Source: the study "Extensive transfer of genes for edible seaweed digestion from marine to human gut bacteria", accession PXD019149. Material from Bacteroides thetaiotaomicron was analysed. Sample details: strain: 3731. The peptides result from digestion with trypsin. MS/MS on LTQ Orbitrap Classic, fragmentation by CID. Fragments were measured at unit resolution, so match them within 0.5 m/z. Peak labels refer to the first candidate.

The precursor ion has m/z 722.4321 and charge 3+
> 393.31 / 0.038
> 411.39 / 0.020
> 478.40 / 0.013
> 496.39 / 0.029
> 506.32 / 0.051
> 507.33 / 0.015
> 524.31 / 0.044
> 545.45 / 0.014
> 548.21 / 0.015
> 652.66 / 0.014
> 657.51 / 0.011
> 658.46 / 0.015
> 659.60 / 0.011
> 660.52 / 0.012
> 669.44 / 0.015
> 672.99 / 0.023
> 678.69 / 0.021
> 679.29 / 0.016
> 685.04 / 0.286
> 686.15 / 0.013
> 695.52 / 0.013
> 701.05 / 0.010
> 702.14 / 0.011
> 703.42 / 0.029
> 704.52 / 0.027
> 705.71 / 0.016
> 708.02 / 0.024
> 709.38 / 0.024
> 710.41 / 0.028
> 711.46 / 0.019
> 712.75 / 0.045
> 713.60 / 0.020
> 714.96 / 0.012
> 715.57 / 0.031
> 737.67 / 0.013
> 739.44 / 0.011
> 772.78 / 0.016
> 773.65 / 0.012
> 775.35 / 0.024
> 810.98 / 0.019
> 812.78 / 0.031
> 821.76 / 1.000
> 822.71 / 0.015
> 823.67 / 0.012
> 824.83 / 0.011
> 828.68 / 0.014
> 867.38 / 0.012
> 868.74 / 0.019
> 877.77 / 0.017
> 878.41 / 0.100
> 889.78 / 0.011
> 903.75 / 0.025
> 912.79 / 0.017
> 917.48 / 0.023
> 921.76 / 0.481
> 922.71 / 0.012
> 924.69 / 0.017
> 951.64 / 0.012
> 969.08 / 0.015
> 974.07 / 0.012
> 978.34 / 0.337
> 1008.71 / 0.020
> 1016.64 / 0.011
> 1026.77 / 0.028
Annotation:
mz,ion
393.31,b4-H2O
506.32,b5-H2O
507.33,b5-H2O M+1
524.31,b5
685.04,y20+++
775.35,y7
821.76,y16++
878.41,y17++
921.76,y18++
978.34,y19++
1026.77,y20++
Putative peptide: LPISIPAGVTVTLKDDVVTVK, very strong
Modifications: none
Monoisotopic mass: 2164.2719 Da
Mass error: +1.2 ppm
Matched intensity: 72%
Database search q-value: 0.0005
Neutral mass: 2164.274 Da